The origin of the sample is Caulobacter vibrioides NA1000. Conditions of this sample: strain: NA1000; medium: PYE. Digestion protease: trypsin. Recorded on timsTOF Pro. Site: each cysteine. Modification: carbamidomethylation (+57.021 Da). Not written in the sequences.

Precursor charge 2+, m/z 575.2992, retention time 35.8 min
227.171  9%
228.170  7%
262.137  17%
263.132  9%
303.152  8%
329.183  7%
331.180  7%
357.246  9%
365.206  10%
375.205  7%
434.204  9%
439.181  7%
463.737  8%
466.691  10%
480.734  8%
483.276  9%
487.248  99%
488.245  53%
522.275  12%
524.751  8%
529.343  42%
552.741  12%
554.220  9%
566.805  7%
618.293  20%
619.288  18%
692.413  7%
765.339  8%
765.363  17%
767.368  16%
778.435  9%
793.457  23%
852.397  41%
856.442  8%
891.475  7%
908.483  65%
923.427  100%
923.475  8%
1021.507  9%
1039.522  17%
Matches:
#1 LLASFMPQDK, 99%
Modifications: none
Mass error: -5.3 ppm
Bond coverage: 6 of 9
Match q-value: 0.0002
Protein match: Flagellar motor switch protein FliG (fliG, Q04955)
Location: 87-96
Organism: Caulobacter vibrioides
Precursor neutral mass: 1148.584 Da
Labelled peaks: 262.137 y2 | 487.248 y4 | 618.293 y5 | 765.363 y6 | 852.397 y7 | 923.427 y8 | 227.171 b2